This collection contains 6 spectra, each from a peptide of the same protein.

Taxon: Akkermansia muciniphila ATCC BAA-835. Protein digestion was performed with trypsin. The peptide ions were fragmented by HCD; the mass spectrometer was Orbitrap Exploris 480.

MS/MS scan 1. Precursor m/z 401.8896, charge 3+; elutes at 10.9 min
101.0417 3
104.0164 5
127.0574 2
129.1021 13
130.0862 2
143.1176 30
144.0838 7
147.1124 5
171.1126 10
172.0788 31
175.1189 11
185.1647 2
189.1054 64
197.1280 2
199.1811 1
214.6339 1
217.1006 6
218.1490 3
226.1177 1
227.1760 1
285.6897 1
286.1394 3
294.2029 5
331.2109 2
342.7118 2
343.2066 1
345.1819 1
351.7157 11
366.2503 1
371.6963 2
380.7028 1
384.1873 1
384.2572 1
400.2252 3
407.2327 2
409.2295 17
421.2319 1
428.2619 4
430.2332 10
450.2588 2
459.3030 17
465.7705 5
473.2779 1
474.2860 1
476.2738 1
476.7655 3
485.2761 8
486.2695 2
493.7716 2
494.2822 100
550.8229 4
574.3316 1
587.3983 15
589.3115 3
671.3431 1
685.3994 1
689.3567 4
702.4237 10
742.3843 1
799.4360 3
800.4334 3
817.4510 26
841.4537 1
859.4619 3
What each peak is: 147.11 y1 | 459.30 y4 | 587.40 y5 | 294.20 y5^2 | 702.42 y6 | 351.72 y6^2 | 817.45 y7 | 409.23 y7^2 | 465.77 y8^2 | 494.28 y9^2 | 550.82 y10^2 | 217.10 b2 | 129.10 y1-H2O | 130.09 y1-NH3 | 285.69 y5-NH3^2 | 685.40 y6-NH3 | 342.71 y6-H2O^2 | 343.21 y6-NH3^2 | 799.44 y7-H2O | 400.23 y7-H2O^2 | 485.28 y9-H2O^2 | 189.11 a2 | 143.12 int(IG-CO) | 171.11 int(IG) | 286.14 int(GID)
Suggested sequence: CIGIDDKGRVK
Estimated probability: 99%

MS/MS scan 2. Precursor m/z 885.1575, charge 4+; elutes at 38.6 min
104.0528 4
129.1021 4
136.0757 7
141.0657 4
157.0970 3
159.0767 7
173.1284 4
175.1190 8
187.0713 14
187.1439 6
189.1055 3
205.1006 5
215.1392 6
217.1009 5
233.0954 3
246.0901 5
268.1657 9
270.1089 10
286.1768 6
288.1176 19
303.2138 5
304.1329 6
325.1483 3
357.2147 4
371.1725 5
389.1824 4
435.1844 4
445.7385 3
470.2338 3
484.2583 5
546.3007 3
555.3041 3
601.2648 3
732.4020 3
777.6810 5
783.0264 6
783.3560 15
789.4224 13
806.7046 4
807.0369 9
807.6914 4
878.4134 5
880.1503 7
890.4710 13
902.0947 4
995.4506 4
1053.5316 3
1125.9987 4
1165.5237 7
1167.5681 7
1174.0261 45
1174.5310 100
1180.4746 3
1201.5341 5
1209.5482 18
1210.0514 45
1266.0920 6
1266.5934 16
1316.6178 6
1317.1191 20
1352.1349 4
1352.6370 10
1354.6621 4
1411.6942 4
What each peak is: 175.12 y1 | 303.21 y2 | 546.30 y4 | 732.40 y6 | 789.42 y7 | 890.47 y8 | 445.74 y8^2 | 1053.53 y9 | 1167.57 y10 | 995.45 y16^2 | 1174.03 y19^2 | 783.03 y19^3 | 1209.55 y20^2 | 806.70 y20^3 | 1266.09 y21^2 | 1316.62 y22^2 | 1352.13 y23^2 | 187.07 b2 | 288.12 b3 | 1165.52 y19-NH3^2 | 270.11 b3-H2O | 601.26 b6-H2O | 159.08 a2 | 268.17 int(LAT-H2O) | 286.18 int(LAT) | 304.13 int(SLC) | 357.21 int(ATLA) | 104.05 imm. M | 136.08 imm. Y | 783.36 y19^3 iso1 | 807.04 y20^3 iso1 | 1174.53 y19^2 iso1 | 1210.05 y20^2 iso1 | 1266.59 y21^2 iso1 | 1352.64 y23^2 iso1
Suggested sequence: GETMSLCLATLAPMEERQYMDNYTGSVNEKR
Estimated probability: 99%

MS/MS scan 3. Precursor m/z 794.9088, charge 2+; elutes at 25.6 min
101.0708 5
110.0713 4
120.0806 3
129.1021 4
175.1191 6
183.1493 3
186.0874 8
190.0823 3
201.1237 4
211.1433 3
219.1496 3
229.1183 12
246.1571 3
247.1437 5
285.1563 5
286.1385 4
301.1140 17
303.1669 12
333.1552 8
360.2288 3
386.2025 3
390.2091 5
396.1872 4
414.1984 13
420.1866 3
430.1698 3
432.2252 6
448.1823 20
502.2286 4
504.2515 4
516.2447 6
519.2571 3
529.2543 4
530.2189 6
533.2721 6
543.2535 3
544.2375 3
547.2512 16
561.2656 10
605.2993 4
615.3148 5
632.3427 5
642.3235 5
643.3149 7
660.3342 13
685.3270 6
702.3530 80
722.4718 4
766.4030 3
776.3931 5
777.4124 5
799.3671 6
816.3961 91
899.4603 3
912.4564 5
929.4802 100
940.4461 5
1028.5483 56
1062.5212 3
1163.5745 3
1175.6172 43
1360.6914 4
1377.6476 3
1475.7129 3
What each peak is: 175.12 y1 | 390.21 y3 | 504.25 y4 | 605.30 y5 | 702.35 y6 | 816.40 y7 | 929.48 y8 | 1028.55 y9 | 1175.62 y10 | 1360.69 y12 | 1475.71 y13 | 229.12 b2 | 286.14 b3 | 414.20 b4 | 561.27 b5 | 660.33 b6 | 685.33 y6-NH3 | 799.37 y7-NH3 | 912.46 y8-NH3 | 396.19 b4-H2O | 543.25 b5-H2O | 544.24 b5-NH3 | 642.32 b6-H2O | 201.12 a2 | 386.20 a4 | 533.27 a5 | 632.34 a6 | 186.09 int(GQ) | 219.15 int(FV-CO) | 247.14 int(FV) | 301.11 int(DGQ) | 333.16 int(GQF) | 360.23 int(FVI) | 432.23 int(GQFV) | 448.18 int(DGQF) | 101.07 imm. Q | 120.08 imm. F
Suggested sequence: IDGQFVINPTNSQR
Estimated probability: 99%

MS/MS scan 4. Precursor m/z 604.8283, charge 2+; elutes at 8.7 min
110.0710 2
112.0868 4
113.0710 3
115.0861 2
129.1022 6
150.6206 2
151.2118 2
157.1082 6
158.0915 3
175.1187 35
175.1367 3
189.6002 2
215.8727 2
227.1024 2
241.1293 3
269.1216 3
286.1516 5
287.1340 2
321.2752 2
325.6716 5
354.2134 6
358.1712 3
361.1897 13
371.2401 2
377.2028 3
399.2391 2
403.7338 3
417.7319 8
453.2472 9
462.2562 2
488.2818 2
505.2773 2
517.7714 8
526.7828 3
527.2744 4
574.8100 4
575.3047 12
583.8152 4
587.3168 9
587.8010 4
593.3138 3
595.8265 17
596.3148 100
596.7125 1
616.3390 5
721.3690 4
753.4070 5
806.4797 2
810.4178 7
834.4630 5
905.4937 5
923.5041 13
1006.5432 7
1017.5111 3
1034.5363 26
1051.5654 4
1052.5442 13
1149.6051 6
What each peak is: 175.12 y1 | 488.28 y4 | 616.34 y6 | 377.20 y7^2 | 810.42 y8 | 923.50 y9 | 462.26 y9^2 | 1052.54 y10 | 286.15 b2 | 593.31 b5 | 325.67 b6^2 | 721.37 b7 | 361.19 b7^2 | 834.46 b8 | 417.73 b8^2 | 905.49 b9 | 453.25 b9^2 | 1034.54 b10 | 517.77 b10^2 | 157.11 y1-H2O | 158.09 y1-NH3 | 287.13 y2-NH3 | 358.17 y3-NH3 | 269.12 b2-NH3 | 575.30 b5-H2O | 1017.51 b10-NH3 | 371.24 a3 | 1006.54 a10 | 595.83 p-H2O^2 | 596.31 p-NH3^2 | 110.07 imm. H | 112.09 imm. R-NH3
Suggested sequence: REIGHGALAER
Estimated probability: 99%

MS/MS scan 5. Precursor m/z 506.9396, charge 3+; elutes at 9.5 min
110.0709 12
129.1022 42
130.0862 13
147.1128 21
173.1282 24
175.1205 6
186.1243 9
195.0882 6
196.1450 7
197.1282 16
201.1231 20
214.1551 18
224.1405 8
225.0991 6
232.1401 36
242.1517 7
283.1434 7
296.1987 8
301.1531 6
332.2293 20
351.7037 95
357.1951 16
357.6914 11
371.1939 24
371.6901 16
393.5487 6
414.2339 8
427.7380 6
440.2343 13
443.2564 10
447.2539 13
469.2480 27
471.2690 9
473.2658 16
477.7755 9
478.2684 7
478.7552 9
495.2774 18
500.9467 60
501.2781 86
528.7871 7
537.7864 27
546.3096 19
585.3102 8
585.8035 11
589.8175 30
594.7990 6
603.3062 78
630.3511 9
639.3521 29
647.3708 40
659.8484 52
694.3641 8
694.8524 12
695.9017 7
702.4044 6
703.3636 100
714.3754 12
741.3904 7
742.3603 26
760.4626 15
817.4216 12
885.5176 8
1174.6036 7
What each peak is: 175.12 y1 | 232.14 y2 | 702.40 y6 | 351.70 y6^2 | 537.79 y9^2 | 603.31 y10^2 | 659.85 y11^2 | 440.23 y11^3 | 703.36 y12^2 | 469.25 y12^3 | 201.12 b2 | 594.80 y10-NH3^2 | 694.36 y12-H2O^2 | 694.85 y12-NH3^2 | 296.20 b3-H2O | 173.13 a2 | 471.27 int(DKRA)
Suggested sequence: ISIMEKDKRADGR
Estimated probability: 99%

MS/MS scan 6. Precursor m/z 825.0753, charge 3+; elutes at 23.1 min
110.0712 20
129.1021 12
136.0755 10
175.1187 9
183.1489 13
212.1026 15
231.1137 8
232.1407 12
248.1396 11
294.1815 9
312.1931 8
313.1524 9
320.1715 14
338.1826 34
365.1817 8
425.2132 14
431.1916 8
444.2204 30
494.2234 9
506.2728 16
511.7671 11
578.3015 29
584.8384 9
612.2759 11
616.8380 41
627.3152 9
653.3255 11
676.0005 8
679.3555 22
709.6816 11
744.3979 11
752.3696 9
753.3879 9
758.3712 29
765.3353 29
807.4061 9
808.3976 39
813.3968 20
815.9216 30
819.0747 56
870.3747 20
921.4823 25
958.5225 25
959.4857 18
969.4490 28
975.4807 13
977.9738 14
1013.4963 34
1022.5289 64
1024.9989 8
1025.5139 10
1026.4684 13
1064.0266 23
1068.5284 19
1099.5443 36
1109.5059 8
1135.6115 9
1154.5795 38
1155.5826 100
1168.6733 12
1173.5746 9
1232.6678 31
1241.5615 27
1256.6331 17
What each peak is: 175.12 y1 | 578.30 y5 | 679.36 y6 | 808.40 y7 | 921.48 y8 | 1022.53 y9 | 511.77 y9^2 | 1135.61 y10 | 1232.67 y11 | 616.84 y11^2 | 975.48 y18^2 | 1025.00 y19^2 | 1068.53 y20^2 | 758.37 y21^3 | 338.18 b3 | 425.21 b4 | 653.33 b6 | 870.37 b8 | 969.45 b9 | 1026.47 b10 | 1241.56 b12 | 744.40 y7-CH4SO | 1168.67 y11-CH4SO | 584.84 y11-CH4SO^2 | 320.17 b3-H2O | 506.27 b5-H2O | 1109.51 b11-H2O | 612.28 b12-H2O^2 | 819.07 p-H2O^3 | 212.10 int(NP) | 294.18 int(PIT-H2O) | 312.19 int(PIT) | 313.15 int(TNP) | 110.07 imm. H
Suggested sequence: SIHSVECNVGTNPITIETGKM(+15.99)AR
Estimated probability: 99%

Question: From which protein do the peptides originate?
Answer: Polyribonucleotide nucleotidyltransferase (pnp, B2UNA9).

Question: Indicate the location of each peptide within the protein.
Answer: SIHSVECNVGTNPITIETGKMAR (2-24), IDGQFVINPTNSQR (156-169), ISIMEKDKRADGR (306-318), GETMSLCLATLAPMEERQYMDNYTGSVNEKR (346-376), REIGHGALAER (400-410), CIGIDDKGRVK (682-692).

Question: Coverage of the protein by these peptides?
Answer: 14%, that is 103 of 714 residues.